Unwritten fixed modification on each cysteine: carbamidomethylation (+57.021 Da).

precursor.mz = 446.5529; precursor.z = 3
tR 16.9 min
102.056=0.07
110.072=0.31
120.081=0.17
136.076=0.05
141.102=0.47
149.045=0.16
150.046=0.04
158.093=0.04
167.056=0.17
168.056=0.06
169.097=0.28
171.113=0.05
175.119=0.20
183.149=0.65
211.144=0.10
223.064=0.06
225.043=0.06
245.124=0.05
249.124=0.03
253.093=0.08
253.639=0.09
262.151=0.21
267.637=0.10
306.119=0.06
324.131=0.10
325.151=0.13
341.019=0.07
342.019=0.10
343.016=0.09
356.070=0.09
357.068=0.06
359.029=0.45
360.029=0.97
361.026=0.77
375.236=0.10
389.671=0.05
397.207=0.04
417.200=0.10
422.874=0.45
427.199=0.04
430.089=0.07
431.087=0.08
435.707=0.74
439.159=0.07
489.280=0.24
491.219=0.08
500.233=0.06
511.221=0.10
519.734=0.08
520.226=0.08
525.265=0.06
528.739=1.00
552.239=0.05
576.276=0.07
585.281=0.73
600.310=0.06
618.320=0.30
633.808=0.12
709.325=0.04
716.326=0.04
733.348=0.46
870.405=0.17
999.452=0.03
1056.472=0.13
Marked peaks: {"y1": 175.119, "y2": 262.151, "y3": 375.236, "y4": 489.280, "y5": 618.320, "y6": 733.348, "y7": 870.405, "y7^2+": 435.707, "y8": 999.452, "y8^2+": 500.233, "y9": 1056.472, "y9^2+": 528.739, "y10^2+": 585.281, "y11^2+": 633.808, "y11^3+": 422.874, "b2": 169.097, "y1-NH3": 158.093, "y2-NH3": 245.124, "y5-H2O": 600.310, "y6-NH3": 716.326, "y7-NH3^2+": 427.199, "y8-H2O^2+": 491.219, "y9-H2O^2+": 519.734, "y9-NH3^2+": 520.226, "y10-H2O^2+": 576.276, "a2": 141.102, "internal IG": 171.113, "internal PI-CO": 183.149, "internal PI": 211.144, "internal HD": 253.093, "internal GEH-H2O": 306.119, "internal GEH": 324.131, "internal PIGE": 397.207, "internal GEHD": 439.159, "immonium E": 102.056, "immonium H": 110.072}
Possible sequences: {"APIGEHDENISR": 0.99}
Modifications: none | Error: -0.2 ppm | Intensity explained: 64% | Cleavages seen: 11 of 11 | Neutral mass: 1336.637 Da

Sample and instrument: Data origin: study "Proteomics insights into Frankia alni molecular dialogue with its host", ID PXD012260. The sample was prepared from Frankia alni ACN14a. Recorded for this sample: strain: ACN14a. Digestion was done with trypsin. Data acquired on Q Exactive.